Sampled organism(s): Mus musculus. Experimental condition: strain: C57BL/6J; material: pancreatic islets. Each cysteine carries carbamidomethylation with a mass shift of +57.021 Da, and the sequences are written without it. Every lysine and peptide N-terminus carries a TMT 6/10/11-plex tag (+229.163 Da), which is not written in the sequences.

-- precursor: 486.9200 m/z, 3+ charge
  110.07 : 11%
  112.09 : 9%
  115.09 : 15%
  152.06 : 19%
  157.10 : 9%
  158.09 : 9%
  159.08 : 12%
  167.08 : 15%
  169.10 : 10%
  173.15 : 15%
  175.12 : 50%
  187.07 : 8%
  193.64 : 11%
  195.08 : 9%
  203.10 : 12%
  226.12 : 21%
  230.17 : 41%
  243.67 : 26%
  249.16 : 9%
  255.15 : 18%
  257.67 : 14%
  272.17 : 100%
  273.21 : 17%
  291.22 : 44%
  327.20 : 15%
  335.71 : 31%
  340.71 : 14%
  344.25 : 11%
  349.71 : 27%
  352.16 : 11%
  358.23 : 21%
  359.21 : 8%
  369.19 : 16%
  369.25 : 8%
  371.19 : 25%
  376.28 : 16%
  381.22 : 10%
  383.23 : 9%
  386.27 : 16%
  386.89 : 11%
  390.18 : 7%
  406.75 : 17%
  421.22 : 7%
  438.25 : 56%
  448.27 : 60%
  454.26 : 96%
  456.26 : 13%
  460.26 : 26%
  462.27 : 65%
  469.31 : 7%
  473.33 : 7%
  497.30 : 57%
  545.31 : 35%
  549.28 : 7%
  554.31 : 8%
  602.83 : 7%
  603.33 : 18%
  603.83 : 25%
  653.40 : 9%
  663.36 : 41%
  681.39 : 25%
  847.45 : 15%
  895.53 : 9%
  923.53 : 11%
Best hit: RQPSPQPS(ph)PR (99%)
Modifications: phosphorylation on S8
Intensity explained: 54%
Backbone bonds with an ion: 6 of 9
Neutral mass: 1457.738 Da
Assignments: immonium R-NH3 = 112.09, y(1)-NH3 = 158.09, y(1) = 175.12, b(1)²⁺ = 193.64, int(QP) = 226.12, tag ion = 230.17, b(2)-NH3²⁺ = 249.16, y(2)-NH3 = 255.15, b(2)²⁺ = 257.67, y(2) = 272.17, b(4)-H2O²⁺ = 340.71, b(4)²⁺ = 349.71, b(1) = 386.27, y(4)-H3PO4 = 438.25, precursor-H3PO4³⁺ = 454.26, b(6)²⁺ = 462.27, b(2)-NH3 = 497.30, b(8)-H3PO4²⁺ = 545.31, y(6)-H3PO4 = 663.36, b(4)-NH3 = 681.39, y(8)-H3PO4 = 847.45, a(6) = 895.53, b(6) = 923.53